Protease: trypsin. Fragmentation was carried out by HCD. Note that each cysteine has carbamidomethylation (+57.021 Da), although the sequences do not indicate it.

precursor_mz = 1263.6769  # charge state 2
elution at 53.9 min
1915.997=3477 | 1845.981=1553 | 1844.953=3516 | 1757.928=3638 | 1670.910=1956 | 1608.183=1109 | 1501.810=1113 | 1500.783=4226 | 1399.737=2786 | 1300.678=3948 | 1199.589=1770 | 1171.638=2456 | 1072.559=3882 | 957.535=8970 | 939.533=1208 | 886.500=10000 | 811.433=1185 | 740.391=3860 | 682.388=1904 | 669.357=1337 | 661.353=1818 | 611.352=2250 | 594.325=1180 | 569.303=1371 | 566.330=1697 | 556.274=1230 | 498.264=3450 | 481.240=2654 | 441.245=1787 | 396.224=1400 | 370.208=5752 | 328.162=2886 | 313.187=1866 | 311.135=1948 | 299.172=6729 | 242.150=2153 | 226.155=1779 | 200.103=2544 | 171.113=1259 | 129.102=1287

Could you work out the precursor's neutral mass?
Subtract 1.00728 from the m/z and multiply the result by 2: 2525.339 Da.

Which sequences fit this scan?
- GLQAQIASSGLTVEVDAPKSQDLAK	99%

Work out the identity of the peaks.
y6	661.353
y8	886.500
y9	957.535
y10	1072.559
y11	1171.638
y12	1300.678
y13	1399.737
y14	1500.783
y16	1670.910
y17	1757.928
y18	1844.953
y19	1915.997
b2	171.113
b3	299.172
b4	370.208
b5	498.264
b6	611.352
b7	682.388
y1-H2O	129.102
y9-H2O	939.533
b5-NH3	481.240
b6-NH3	594.325
internal QA	200.103
internal PK	226.155
internal LQ	242.150
internal LQA	313.187
internal QAQ	328.162
internal LQAQ	441.245
internal PKSQD	556.274
internal PKSQDL	669.357